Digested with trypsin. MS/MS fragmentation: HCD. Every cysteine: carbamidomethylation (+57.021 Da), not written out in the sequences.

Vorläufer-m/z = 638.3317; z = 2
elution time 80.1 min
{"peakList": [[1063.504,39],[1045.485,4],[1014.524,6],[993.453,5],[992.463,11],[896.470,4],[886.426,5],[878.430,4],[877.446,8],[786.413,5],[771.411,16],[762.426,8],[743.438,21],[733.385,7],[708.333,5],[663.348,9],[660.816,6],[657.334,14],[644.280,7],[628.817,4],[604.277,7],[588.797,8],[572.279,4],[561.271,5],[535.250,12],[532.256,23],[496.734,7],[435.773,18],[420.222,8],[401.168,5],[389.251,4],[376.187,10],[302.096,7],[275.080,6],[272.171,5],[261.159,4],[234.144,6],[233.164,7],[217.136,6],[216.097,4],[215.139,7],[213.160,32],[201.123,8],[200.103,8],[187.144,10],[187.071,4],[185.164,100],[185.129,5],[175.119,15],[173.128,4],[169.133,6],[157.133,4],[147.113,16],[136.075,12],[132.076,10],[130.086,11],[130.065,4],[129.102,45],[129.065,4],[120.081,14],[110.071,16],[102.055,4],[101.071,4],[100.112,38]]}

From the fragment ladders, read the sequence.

The neutral mass calculated from the precursor m/z 638.3317 and charge 2+ is 1274.649 Da.

y series, reading in from the C-terminus, initial value water plus a proton (19.018):
y1 147.113: +128.095 = K
y2 234.144: +87.031 = S
y3 420.222: +186.078 = W
y4 535.250: +115.028 = D
y5 663.348: +128.098 = K
y7 877.446: +214.098 = maybe D + V; order not shown
y8 992.463: +115.017 = D
y9 1063.504: +71.041 = A
Last y ion to MH+: 212.15 = maybe L/I + V; order not shown

So far the sequence reads [212.15]AD[214.098]KDWSK, with masses in place of the unread parts.

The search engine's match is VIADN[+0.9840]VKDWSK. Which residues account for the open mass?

Gap 212.15 -> VI (212.152)
Gap 214.098 -> N[+0.9840]V (214.095)
Total: 1274.651 Da calculated, 1274.649 Da from the precursor.

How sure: firm
Annotated peaks: {"129.102": "y1-H2O", "130.086": "y1-NH3", "147.113": "y1", "157.133": "internal IA-CO", "185.129": "internal IA", "185.164": "a2", "187.071": "internal AD", "213.160": "b2", "234.144": "y2", "302.096": "internal ADN[+0.9840]", "401.168": "internal ADN[+0.9840]V", "420.222": "y3", "496.734": "y8 2+", "532.256": "y9 2+", "535.250": "y4", "588.797": "y10 2+", "663.348": "y5", "877.446": "y7", "992.463": "y8", "1045.485": "y9-H2O", "1063.504": "y9"}